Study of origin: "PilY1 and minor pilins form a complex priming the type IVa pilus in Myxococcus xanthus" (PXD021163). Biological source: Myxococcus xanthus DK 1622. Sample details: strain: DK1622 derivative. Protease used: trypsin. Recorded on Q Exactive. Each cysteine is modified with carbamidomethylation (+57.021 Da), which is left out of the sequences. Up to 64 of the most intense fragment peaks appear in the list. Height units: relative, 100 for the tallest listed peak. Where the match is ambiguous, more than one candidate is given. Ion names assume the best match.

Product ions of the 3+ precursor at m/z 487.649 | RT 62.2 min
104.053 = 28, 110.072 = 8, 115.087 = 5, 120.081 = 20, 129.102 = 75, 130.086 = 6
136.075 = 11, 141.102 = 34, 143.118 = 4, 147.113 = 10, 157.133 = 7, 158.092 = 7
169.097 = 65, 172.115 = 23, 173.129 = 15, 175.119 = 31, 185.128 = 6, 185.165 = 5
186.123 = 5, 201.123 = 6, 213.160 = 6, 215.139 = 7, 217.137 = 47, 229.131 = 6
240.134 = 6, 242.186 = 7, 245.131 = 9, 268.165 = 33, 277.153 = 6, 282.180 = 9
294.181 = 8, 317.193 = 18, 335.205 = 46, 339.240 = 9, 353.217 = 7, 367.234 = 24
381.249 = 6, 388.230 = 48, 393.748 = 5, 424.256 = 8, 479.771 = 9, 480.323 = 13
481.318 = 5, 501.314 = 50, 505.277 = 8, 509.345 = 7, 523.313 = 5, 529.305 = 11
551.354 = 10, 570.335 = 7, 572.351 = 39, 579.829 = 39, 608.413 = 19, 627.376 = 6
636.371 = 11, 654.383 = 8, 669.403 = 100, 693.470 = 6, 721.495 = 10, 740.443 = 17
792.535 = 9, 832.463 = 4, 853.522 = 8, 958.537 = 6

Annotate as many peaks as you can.
175.119: y1 +R | 317.193: y3 +AA | 388.230: y4 +A | 501.314: y5 +I | 572.351: y6 +A | 669.403: y7 +P | 335.205: y7++ | 740.443: y8 +A | 853.522: y9 +L | 242.186: b2 +LK | 339.240: b3 +P | 509.345: b5 +AV | 608.413: b6 +V | 721.495: b7 +L | 792.535: b8 +A | 158.092: y1-NH3 | 229.131: y2-NH3 | 240.134: internal APA | 268.165: internal PAV | 282.180: internal LAP | 353.217: internal LAPA | 367.234: internal PAVV | 381.249: internal VLAP | 424.256: internal PAIAA | 551.354: internal PAVVLA

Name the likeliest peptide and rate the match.
LKPAVVLAPAIAAAR - high, 99%

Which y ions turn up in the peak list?
y1, y3, y4, y5, y6, y7, y8 and y9.